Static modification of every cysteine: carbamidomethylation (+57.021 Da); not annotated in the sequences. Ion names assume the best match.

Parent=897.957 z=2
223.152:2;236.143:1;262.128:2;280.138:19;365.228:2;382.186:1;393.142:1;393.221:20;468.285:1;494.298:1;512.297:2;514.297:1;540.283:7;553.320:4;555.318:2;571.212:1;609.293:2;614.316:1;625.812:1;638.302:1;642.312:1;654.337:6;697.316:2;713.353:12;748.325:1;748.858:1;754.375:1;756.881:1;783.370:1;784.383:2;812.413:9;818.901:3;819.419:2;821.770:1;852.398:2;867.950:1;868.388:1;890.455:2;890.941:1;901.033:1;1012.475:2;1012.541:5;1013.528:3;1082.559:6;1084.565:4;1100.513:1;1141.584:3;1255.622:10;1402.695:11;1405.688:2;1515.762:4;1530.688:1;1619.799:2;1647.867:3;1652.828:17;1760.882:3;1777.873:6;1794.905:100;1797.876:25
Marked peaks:
553.320 → y4
713.353 → y5
812.413 → y6
1012.541 → y8
1141.584 → y9
1255.622 → y10
1402.695 → y11
1515.762 → y12
1652.828 → y13
280.138 → b3
393.221 → b4
540.283 → b5
654.337 → b6
783.370 → b7
1082.559 → b10
262.128 → b3-H2O
852.398 → b8-H2O
365.228 → a4
512.297 → a5
1794.905 → p
Match: AAHIFNESLVCHQIR 0.99
Modified residues: only the fixed ones
Formula: C78H123N25O22S
Monoisotopic mass: 1793.8995 Da
Matched intensity: 73%
Bonds covered: 9 of 14
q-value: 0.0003
From protein: Unconventional myosin-Ib (Myo1b, P46735)
Protein positions: 603-617
Organism: Mus musculus
Neutral mass: 1793.899 Da

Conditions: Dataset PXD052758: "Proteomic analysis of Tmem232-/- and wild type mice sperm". The material is from Mus musculus. Protease: trypsin. Instrument | timsTOF Pro. Where isotope peaks gave a fragment's charge, it was converted to its singly charged m/z.